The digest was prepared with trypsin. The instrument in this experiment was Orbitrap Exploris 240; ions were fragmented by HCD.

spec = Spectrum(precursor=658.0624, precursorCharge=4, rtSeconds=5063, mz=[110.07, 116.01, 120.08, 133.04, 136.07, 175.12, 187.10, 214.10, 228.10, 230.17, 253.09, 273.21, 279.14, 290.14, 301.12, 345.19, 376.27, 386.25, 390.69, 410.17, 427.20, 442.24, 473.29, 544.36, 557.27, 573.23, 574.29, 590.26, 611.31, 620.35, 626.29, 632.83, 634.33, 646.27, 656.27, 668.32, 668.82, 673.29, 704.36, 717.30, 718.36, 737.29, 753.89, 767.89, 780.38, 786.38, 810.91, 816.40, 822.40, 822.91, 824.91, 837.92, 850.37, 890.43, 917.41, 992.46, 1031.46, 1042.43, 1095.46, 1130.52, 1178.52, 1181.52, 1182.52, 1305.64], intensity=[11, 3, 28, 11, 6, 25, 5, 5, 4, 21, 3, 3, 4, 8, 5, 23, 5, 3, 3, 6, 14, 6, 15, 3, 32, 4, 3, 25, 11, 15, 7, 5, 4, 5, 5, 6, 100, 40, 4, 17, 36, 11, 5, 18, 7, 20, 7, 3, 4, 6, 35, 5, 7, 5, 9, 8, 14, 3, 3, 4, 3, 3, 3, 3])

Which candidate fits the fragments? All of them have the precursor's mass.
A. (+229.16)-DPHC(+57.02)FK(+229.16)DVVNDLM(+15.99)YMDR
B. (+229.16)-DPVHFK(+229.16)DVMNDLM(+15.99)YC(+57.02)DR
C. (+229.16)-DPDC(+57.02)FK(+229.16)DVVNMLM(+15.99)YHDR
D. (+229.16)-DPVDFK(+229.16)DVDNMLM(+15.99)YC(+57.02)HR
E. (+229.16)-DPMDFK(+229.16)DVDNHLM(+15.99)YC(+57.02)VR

(+229.16)-DPDC(+57.02)FK(+229.16)DVVNMLM(+15.99)YHDR, labeled C. Ion matches (b and y): 4 for A, 4 for B, 18 for C, 3 for D and 3 for E.

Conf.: 0.99
Fragment ions: 175.12 y1+, 290.14 y2+, 427.20 y3+, 214.10 y3++, 590.26 y4+, 737.29 y5+, 850.37 y6+, 1095.46 y8+, 345.19 b1+, 442.24 b2+, 557.27 b3+, 717.30 b4+, 611.31 b6++, 668.82 b7++, 718.36 b8++, 767.89 b9++, 824.91 b10++, 890.43 b11++, 410.17 y3-NH3+, 573.23 y4-NH3+, 673.29 y5-CH4SO+, 786.38 y6-CH4SO+, 917.41 y7-CH4SO+, 1031.46 y8-CH4SO+, 1130.52 y9-CH4SO+, 816.40 b10-NH3++, 253.09 internal HD, 301.12 internal YH, 473.29 internal K(+229.16)D, 620.35 internal FK(+229.16)D, 780.38 internal DC(+57.02)FK(+229.16), 992.46 internal PDC(+57.02)FK(+229.16)D, 110.07 H immonium, 120.08 F immonium, 133.04 C(cam) immonium, 136.07 Y immonium, 230.17 tag ion